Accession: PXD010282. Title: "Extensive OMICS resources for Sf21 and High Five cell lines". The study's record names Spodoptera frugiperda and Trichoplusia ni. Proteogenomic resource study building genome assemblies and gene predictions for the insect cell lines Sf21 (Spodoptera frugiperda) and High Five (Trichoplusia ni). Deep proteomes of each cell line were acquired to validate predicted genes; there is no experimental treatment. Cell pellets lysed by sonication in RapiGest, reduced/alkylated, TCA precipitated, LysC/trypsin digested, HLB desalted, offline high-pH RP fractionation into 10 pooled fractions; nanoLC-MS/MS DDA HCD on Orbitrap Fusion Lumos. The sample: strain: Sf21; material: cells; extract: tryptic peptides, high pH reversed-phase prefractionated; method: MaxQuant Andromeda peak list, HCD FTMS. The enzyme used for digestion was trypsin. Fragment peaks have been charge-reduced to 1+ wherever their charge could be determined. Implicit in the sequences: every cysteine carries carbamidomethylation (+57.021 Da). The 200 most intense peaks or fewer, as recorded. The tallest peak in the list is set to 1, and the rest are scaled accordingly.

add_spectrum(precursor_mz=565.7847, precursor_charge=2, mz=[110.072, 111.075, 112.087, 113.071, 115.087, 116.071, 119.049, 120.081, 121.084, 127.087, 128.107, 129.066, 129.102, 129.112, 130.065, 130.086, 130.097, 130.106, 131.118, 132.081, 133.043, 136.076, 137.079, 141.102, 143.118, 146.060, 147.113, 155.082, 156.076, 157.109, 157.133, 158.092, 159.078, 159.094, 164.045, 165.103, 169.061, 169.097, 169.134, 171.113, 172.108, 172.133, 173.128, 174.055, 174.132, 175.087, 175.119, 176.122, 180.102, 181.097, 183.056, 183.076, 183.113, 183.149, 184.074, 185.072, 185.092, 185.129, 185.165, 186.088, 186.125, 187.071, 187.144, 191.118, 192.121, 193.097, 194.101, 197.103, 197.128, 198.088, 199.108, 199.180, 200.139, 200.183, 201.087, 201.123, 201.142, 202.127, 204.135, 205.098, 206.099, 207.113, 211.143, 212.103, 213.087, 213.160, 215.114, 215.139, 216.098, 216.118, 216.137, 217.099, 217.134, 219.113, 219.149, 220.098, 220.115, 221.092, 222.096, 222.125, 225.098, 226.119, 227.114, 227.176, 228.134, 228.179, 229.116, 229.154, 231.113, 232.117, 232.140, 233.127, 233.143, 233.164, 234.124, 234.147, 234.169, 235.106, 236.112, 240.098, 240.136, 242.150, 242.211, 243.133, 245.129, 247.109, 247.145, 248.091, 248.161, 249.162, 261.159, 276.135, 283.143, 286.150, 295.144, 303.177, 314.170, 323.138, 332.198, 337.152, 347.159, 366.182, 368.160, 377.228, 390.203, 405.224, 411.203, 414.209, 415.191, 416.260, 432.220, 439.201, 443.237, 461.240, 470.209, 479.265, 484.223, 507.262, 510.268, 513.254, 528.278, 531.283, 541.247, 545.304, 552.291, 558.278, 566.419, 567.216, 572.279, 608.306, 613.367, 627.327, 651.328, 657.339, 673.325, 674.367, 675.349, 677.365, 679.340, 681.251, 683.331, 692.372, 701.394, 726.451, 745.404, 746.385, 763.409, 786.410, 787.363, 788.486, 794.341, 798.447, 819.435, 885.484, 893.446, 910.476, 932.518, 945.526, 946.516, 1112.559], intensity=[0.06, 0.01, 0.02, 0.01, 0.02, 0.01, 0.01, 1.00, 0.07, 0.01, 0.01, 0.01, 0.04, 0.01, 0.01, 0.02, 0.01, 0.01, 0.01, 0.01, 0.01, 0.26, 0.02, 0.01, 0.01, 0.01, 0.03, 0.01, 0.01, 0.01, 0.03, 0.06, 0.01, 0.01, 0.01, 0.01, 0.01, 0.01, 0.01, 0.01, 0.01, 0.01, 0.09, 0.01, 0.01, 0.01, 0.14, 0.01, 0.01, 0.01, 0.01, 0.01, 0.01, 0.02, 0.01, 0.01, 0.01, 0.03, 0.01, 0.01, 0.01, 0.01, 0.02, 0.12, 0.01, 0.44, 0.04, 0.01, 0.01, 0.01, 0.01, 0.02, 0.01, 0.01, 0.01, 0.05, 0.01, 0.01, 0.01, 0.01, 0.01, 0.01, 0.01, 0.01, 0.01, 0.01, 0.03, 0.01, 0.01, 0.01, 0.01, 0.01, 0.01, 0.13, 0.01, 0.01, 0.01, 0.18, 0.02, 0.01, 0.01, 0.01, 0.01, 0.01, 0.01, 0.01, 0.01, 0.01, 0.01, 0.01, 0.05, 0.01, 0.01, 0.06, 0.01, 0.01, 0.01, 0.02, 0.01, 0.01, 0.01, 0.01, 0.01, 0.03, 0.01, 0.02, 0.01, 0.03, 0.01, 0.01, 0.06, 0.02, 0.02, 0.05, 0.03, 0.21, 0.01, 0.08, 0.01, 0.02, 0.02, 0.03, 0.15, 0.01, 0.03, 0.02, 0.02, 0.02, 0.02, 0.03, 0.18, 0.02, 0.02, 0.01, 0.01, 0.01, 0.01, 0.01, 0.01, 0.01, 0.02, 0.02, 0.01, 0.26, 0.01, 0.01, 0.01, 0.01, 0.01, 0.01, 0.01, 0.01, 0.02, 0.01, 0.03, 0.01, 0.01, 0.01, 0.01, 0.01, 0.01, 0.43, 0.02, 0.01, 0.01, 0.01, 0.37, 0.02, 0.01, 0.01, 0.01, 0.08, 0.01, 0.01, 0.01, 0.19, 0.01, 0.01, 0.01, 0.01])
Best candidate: GYFAFLEAGR, probability 0.99
Chemical formula: C54H75N13O14; Explained intensity: 76%; Bond coverage: 8 of 9; Neutral mass: 1129.555 Da; Stretches of unproven order: G1-Y2
Fragment assignments: 175.119 is y1 | 232.140 is y2 | 303.177 is y3 | 432.220 is y4 | 545.304 is y5 | 692.372 is y6 | 763.409 is y7 | 910.476 is y8 | 221.092 is b2 | 368.160 is b3 | 439.201 is b4 | 157.109 is y1-H2O | 158.092 is y1-NH3 | 215.114 is y2-NH3 | 286.150 is y3-NH3 | 414.209 is y4-H2O | 415.191 is y4-NH3 | 528.278 is y5-NH3 | 674.367 is y6-H2O | 675.349 is y6-NH3 | 745.404 is y7-H2O | 746.385 is y7-NH3 | 893.446 is y8-NH3 | 193.097 is a2 | 411.203 is a4 | 129.066 is internal AG | 183.076 is internal EA-H2O | 191.118 is internal FA-CO | 201.087 is internal EA | 215.139 is internal LE-CO | 219.113 is internal FA | 233.164 is internal FL-CO | 243.133 is internal LE | 261.159 is internal FL | 314.170 is internal LEA | 332.198 is internal AFL | 366.182 is internal FAF | 390.203 is internal FLE | 461.240 is internal AFLE | 479.265 is internal FAFL | 112.087 is imm. R-NH3 | 120.081 is imm. F | 129.112 is imm. R | 136.076 is imm. Y | 121.084 is imm. F M+1 | 137.079 is imm. Y M+1 | 159.094 is y1-NH3 M+1 | 176.122 is y1 M+1 | 192.121 is internal FA-CO M+1 | 194.101 is a2 M+1 | 216.118 is y2-NH3 M+1 | 220.115 is internal FA M+1 | 222.096 is b2 M+1 | 233.143 is y2 M+1 | 234.169 is internal FL-CO M+1